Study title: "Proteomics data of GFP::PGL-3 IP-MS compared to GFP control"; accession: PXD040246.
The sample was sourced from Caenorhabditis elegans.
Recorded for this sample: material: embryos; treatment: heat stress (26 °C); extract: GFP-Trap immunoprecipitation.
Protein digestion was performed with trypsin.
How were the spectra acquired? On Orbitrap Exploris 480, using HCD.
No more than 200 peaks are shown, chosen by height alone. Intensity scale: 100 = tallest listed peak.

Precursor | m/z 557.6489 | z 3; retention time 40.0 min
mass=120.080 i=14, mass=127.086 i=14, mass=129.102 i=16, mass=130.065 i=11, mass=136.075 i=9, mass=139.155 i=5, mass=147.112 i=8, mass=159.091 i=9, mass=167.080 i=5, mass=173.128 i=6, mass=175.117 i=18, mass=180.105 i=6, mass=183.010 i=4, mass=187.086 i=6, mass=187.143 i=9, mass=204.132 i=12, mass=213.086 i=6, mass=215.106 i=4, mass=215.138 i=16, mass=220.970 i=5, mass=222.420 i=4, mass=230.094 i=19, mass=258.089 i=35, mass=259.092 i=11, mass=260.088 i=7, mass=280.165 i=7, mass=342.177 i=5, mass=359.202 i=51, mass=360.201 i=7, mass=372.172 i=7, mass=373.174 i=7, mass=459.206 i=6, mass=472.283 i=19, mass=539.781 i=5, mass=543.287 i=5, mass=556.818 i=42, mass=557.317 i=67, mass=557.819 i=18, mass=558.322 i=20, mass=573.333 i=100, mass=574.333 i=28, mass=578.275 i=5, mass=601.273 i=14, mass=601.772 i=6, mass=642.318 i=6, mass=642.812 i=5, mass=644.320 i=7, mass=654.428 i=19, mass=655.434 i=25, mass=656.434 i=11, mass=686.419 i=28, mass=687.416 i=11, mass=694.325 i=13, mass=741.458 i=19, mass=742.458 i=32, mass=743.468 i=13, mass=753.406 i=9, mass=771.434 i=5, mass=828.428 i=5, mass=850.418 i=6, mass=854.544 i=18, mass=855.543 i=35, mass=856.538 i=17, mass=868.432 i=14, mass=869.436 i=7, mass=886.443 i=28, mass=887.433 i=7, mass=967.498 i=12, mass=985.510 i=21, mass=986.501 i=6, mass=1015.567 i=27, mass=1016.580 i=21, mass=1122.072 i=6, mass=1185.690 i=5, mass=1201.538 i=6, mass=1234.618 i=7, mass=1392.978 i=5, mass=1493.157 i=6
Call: ELTKAEVDVITIPSR
Posterior probability: 0.99
Mods: none
Molecular formula: C73H127N19O25
Calculated monoisotopic mass: 1669.9251 Da
Precursor mass error: -0.1 ppm
Explained intensity: 33%
Bonds covered: 7 of 14
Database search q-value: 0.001
From protein: Kinesin-like protein (KLP-7, Q8MYB5)
Precursor neutral mass: 1669.925 Da
Assigned peaks:
y1 175.12
y3++ 180.11
a2 215.14
y3-NH3 342.18
y3 359.20
b4 472.28
y5 573.33
y5 iso1 574.33
y6 686.42
y6 iso1 687.42
b7-H2O 753.41
b7 771.43
b8-H2O 868.43
b8-H2O iso1 869.44
b8 886.44
b9-H2O 967.50
b9 985.51